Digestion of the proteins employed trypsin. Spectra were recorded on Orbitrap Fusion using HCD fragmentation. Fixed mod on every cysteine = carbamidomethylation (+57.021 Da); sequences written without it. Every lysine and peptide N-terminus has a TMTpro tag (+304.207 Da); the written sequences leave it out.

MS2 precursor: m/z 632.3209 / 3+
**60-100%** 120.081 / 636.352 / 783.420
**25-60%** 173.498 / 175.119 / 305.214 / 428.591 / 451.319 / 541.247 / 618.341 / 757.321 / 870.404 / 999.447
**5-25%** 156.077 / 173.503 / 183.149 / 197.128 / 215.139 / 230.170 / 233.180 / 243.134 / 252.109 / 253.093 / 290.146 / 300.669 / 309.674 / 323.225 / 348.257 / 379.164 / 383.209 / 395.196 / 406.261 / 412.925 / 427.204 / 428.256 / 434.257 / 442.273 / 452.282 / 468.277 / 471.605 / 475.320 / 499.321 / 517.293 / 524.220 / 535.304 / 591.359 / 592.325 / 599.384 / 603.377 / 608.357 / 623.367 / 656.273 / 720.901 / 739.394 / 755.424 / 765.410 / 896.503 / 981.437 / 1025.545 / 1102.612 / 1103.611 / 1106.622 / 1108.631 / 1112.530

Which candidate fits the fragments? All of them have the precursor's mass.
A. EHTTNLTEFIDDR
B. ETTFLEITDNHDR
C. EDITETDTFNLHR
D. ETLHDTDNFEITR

B, i.e. ETTFLEITDNHDR.

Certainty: very strong
Fragment ions:
- 120.081: imm. F
- 636.352: b3+
- 783.420: b4+
- 541.247: y4+
- 757.321: y6+
- 175.119: y1+
- 618.341: b3-H2O+
- 870.404: y7+
- 999.447: y8+
- 305.214: tag ion
- 535.304: b2+
- 434.257: b1+
- 656.273: y5+
- 1025.545: b6+
- 755.424: a4+
- 896.503: b5+
- 215.139: int(IT)
- 765.410: b4-H2O+
- 608.357: a3+
- 290.146: y2+
- 427.204: y3+
- 379.164: y6++
- 243.134: int(LE)
- 517.293: b2-H2O+
- 1112.530: y9+
- 981.437: y8-H2O+
- 524.220: y4-NH3+
- 406.261: a1+
- 252.109: int(NH)
- 253.093: int(HD)
- 197.128: int(IT-H2O)